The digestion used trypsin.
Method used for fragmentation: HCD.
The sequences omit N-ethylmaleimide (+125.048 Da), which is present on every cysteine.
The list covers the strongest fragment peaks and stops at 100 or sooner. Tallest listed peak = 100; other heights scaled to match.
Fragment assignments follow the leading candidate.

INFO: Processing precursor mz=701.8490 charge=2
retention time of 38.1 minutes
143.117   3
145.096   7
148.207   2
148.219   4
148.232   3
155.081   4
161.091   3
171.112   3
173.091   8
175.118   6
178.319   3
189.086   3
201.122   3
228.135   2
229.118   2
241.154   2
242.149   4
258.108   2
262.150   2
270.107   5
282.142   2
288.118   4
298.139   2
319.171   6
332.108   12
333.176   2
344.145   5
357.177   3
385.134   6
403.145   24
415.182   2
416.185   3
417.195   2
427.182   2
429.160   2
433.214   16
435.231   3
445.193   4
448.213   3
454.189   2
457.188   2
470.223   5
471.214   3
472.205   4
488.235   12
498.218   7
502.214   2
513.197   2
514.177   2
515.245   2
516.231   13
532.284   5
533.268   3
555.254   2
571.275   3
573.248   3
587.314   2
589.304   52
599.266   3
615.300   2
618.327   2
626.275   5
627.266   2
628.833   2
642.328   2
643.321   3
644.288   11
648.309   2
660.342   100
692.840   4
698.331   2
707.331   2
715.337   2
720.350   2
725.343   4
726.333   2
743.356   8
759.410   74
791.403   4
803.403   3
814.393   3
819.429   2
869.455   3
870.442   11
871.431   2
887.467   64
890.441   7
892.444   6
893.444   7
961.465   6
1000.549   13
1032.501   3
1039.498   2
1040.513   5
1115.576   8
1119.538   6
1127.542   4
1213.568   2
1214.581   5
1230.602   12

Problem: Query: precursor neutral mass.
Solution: M = (m/z − 1.00728) × 2 = 1401.683 Da.

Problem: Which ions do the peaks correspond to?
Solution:
y1 +R	175.12
y2 +S	262.15
y3 +G	319.17
y4 +N	433.21
y5 +V	532.28
y6 +G	589.30
y7 +A	660.34
y8 +V	759.41
y9 +Q	887.47
y10 +L	1000.55
y11 +D	1115.58
y12 +D	1230.60
b2 +AT	173.09
b3 +D	288.12
b4 +D	403.15
b5 +L	516.23
b6 +Q	644.29
b7 +V	743.36
b8 +A	814.39
y4-NH3	416.19
y7-H2O	642.33
y7-NH3	643.32
y9-H2O	869.46
y9-NH3	870.44
y9-H2O²⁺	435.23
y12-NH3	1213.57
b2-H2O	155.08
b3-H2O	270.11
b4-H2O	385.13
b5-H2O	498.22
b6-H2O	626.28
b6-NH3	627.27
b7-H2O	725.34
b7-NH3	726.33
a2	145.10
a5	488.24
precursor-H2O²⁺	692.84
int. DL-CO	201.12
int. QV	228.14
int. DL	229.12
int. LQ	242.15
int. TDD	332.11
int. DDL	344.15
int. DLQ	357.18
int. TDDL	445.19
int. DDLQ	472.21

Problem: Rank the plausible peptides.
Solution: ATDDLQVAGVNGSR
Confidence in the match: secure
Probably mixed in: AVLSAASNAAVASDR (2+, m/z 701.87): b2 171.11, y4 448.21, y8 803.40, y10 961.47, y11 1032.50, y12 1119.54